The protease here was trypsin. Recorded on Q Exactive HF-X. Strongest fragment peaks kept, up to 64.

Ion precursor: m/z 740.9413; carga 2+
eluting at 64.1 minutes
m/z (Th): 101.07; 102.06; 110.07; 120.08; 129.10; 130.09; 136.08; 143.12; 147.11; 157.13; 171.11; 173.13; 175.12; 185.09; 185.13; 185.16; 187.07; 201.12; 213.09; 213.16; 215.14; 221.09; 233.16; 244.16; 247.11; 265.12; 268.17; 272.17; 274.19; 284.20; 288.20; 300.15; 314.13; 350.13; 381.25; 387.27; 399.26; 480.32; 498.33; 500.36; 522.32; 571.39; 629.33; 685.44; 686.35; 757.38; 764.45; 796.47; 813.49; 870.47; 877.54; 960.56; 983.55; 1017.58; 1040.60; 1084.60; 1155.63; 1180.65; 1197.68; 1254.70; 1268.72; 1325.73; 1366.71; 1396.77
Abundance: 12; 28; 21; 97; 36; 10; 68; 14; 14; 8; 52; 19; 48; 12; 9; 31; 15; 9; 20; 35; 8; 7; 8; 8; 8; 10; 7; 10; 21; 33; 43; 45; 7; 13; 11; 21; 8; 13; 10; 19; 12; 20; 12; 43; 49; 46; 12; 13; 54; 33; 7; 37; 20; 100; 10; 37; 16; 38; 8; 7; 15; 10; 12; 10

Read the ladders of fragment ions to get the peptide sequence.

The precursor m/z of 740.9413 at charge 2+ translates to a neutral mass of 1479.868 Da.

Take water plus a proton (19.018) as the start and read the y series from the C-terminus:
y1 175.12: +156.10 = R
y2 288.20: +113.08 = L/I
y? 629.33: +341.13 = residues not identified by this step
y? 686.35: +57.02 = G
y? 757.38: +71.03 = A
y? 870.47: +113.09 = L/I
y? 983.55: +113.08 = L/I
y? 1084.60: +101.05 = T
y? 1197.68: +113.08 = L/I
y? 1268.72: +71.04 = A
Remaining mass between the last y ion and MH+: 212.16 = a mass that would fit L/I + V

b ladder, read from the N-terminal end, beginning with a proton (1.007):
b2 213.16: +212.15 = a mass that would fit L/I + V
b3 284.20: +71.04 = A
b5 498.33: +214.13 = a mass that would fit L/I + T

From these steps alone: [gap 212.15]ALTLLAG[gap 341.13]LR. Leu and Ile weigh the same, so both are written L.

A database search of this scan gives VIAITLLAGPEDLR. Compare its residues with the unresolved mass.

212.15 Da is VI, whose residues add up to 212.152.
341.13 Da is PED, whose residues add up to 341.122.
The whole peptide comes to 1479.866 Da, against 1479.868 measured.

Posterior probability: 0.99
Matched peaks: 175.12 y1 | 288.20 y2 | 629.33 y5 | 686.35 y6 | 757.38 y7 | 870.47 y8 | 983.55 y9 | 1084.60 y10 | 1197.68 y11 | 1268.72 y12 | 213.16 b2 | 284.20 b3 | 498.33 b5 | 1180.65 y11-17 | 480.32 b5-18 | 185.16 a2 | 399.26 int IAIT | 102.06 immonium E
Probably mixed in: LGEYGFQNALIVR/2 at m/z 740.40, with 171.11 b2 | 274.19 y2 | 300.15 b3 | 387.27 y3 | 500.36 y4 | 571.39 y5 | 685.44 y6 | 813.49 y7 | 960.56 y8 | 1017.58 y9 | 1366.71 y12